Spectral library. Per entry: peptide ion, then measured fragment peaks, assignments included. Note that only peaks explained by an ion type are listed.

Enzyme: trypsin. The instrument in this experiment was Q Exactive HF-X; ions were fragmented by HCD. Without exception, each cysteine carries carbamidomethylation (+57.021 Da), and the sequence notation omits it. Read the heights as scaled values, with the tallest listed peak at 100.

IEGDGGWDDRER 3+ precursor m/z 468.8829
ion at 102.057, 9 "imm(E)"
ion at 158.095, 6 "y1-17"
ion at 159.093, 10 "imm(W)"
ion at 175.121, 36 "y1"
ion at 215.142, 42 "a2"
ion at 230.638, 11 "y3^2"
ion at 243.137, 15 "b2"
ion at 288.153, 18 "y4^2"
ion at 495.729, 76 "y8^2"
ion at 553.246, 11 "y9^2"
ion at 558.274, 5 "y4-17"
ion at 575.295, 6 "y4"
ion at 581.755, 100 "y10^2"
ion at 637.271, 24 "y11-18^2"
ion at 646.275, 68 "y11^2"
ion at 673.300, 8 "y5-17"
How sure: 0.99

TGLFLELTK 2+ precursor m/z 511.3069
ion at 120.083, 71 "imm(F)"
ion at 129.104, 11 "y1-18"
ion at 130.088, 10 "y1-17"
ion at 131.083, 23 "a2"
ion at 143.120, 7 "int(GL-28)"
ion at 147.115, 17 "y1"
ion at 159.079, 49 "b2"
ion at 171.115, 3 "int(GL)"
ion at 215.142, 6 "int(LT)"
ion at 230.153, 6 "y2-18"
ion at 233.168, 24 "int(LF-28)"
ion at 243.137, 10 "int(LE)"
ion at 244.169, 5 "a3"
ion at 248.164, 27 "y2"
ion at 254.153, 6 "b3-18"
ion at 261.163, 20 "int(LF)"
ion at 272.164, 31 "b3"
ion at 318.185, 4 "int(GLF)"
ion at 326.175, 3 "int(ELT-18)"
ion at 344.187, 3 "int(ELT)"
ion at 356.223, 5 "int(LEL)"
ion at 361.249, 25 "y3"
ion at 375.729, 3 "y6^2"
ion at 390.208, 21 "int(FLE)"
ion at 391.237, 2 "a4"
ion at 401.223, 2 "b4-18"
ion at 419.234, 4 "b4"
ion at 457.272, 3 "int(LELT)"
ion at 472.282, 6 "y4-18"
ion at 490.293, 27 "y4"
ion at 503.294, 9 "int(LFLE)"
ion at 532.318, 3 "b5"
ion at 585.368, 2 "y5-18"
ion at 603.379, 58 "y5"
ion at 732.440, 3 "y6-18"
ion at 750.449, 100 "y6"
ion at 863.535, 22 "y7"
ion at 920.558, 23 "y8"
How sure: 0.99